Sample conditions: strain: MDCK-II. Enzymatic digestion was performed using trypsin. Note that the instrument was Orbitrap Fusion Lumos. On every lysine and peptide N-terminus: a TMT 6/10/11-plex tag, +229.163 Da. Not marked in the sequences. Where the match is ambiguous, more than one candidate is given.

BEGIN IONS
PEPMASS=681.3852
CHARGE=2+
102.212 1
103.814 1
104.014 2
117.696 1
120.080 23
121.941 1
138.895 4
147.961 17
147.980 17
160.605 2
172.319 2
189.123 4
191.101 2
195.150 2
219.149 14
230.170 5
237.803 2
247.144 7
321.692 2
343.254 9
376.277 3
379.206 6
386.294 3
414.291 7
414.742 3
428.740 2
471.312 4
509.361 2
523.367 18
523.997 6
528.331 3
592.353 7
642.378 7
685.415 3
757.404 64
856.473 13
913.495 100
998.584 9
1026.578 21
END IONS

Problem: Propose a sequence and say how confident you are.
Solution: LAGGNDVGIFVA (prob. 99%)

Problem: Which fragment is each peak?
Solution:
913.495: b8
757.404: b6
120.080: imm. F
1026.578: b9
219.149: int(FV-28)
856.473: b7
998.584: a9
343.254: b1
247.144: int(FV)
414.291: b2
642.378: b5
230.170: cleaved tag
189.123: y2
471.312: b3
386.294: a2
528.331: b4

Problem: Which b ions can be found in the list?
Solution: b1, b2, b3, b4, b5, b6, b7, b8 and b9.

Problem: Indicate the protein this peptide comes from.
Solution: Tight junction protein 1 (TJP1, O97758), residues 436 to 447; it is shared, with other genes numbering 5.

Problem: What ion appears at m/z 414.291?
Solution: The peak at m/z 414.291 belongs to b2, i.e. the first 2 residues (LA), charge 1+.

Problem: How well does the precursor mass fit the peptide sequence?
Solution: The mass error is +0.4 ppm, as the calculated m/z is 681.3850.